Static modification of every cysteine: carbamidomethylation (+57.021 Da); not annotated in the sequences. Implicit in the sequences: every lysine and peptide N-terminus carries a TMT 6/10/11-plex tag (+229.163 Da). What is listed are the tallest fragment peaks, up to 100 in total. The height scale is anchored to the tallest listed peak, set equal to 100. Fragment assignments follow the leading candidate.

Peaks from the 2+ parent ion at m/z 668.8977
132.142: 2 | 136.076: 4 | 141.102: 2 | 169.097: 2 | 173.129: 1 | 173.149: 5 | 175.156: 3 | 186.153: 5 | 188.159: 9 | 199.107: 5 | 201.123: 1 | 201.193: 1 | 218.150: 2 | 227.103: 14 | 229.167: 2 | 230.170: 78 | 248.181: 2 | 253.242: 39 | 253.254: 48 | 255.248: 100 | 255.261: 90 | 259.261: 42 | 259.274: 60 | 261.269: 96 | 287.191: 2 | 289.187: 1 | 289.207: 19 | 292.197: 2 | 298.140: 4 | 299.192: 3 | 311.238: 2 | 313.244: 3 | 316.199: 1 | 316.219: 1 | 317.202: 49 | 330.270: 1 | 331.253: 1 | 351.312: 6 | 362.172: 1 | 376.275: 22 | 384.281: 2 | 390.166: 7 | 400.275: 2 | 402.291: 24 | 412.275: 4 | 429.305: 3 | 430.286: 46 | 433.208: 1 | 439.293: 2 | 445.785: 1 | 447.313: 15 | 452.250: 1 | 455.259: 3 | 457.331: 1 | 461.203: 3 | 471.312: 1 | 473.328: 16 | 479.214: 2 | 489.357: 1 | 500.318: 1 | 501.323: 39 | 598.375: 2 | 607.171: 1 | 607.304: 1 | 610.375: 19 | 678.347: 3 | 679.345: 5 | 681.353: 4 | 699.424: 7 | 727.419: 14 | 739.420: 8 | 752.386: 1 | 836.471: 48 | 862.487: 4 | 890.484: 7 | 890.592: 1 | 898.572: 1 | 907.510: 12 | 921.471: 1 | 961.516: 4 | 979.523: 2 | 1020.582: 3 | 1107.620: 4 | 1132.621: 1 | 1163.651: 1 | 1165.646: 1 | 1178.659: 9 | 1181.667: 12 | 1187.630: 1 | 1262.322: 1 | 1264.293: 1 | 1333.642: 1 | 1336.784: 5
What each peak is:
imm Y: 136.076
whole tag: 230.170
a1: 289.207
internal APE: 298.140
b1: 317.202
y1: 376.275
internal PEY: 390.166
a2: 402.291
b2-18: 412.275
y2-18: 429.305
b2: 430.286
y2: 447.313
internal APEY: 461.203
a3: 473.328
b3: 501.323
b4: 598.375
y3: 610.375
a5: 699.424
b5: 727.419
y4: 739.420
y5: 836.471
a6: 862.487
b6: 890.484
y6: 907.510
b7: 961.516
precursor: 1336.784
Matches:
#1 SLAPEYAK, 0.99
Elemental formula: C56[13C]8H103N11[15N]2O17 | Calculated mass: 1335.7804 Da | Intensity explained: 42% | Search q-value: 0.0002 | Taxon: Mytilus galloprovincialis | Residues whose order the peaks leave open: none

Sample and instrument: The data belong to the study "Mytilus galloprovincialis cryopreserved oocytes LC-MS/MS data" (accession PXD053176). Taxon: Mytilus galloprovincialis. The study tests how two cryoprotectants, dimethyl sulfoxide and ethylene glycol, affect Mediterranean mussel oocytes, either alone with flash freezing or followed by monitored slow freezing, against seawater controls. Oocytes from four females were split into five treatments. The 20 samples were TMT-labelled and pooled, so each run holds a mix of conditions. Experimental condition: material: oocytes; multiplexed conditions: seawater control, DMSO 1.5 M, ethylene glycol 1.5 M, each cryoprotectant with flash freezing or monitored slow freezing; fraction: 5. enzyme=trypsin. Recorded on LTQ Orbitrap Elite.